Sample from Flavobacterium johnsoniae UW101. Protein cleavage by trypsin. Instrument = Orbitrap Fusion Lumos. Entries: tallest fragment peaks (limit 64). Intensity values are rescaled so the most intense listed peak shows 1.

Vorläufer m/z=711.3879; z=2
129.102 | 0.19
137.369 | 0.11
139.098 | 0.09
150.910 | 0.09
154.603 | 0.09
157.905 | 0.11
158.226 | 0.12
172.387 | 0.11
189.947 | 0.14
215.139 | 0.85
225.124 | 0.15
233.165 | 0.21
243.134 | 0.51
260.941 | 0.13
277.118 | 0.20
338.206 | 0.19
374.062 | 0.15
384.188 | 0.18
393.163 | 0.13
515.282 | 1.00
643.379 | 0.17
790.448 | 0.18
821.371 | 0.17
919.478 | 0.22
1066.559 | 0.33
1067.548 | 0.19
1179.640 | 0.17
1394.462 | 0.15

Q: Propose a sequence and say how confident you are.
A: EIIFEFKPGQTL (0.99)

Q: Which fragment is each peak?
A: 215.14 is a2; 225.12 is b2-H2O; 243.13 is b2; 277.12 is int. FE; 338.21 is b3-H2O; 384.19 is int. PGQT; 515.28 is y5; 643.38 is y6; 790.45 is y7; 919.48 is y8; 1066.56 is y9; 1179.64 is y10

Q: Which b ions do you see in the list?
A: b2.

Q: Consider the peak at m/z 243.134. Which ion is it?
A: The ion b2 accounts for m/z 243.134: the first 2 residues (EI), charge 1+.

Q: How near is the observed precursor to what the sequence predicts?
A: Referenced to the computed m/z of 711.3874, the error is +0.7 ppm.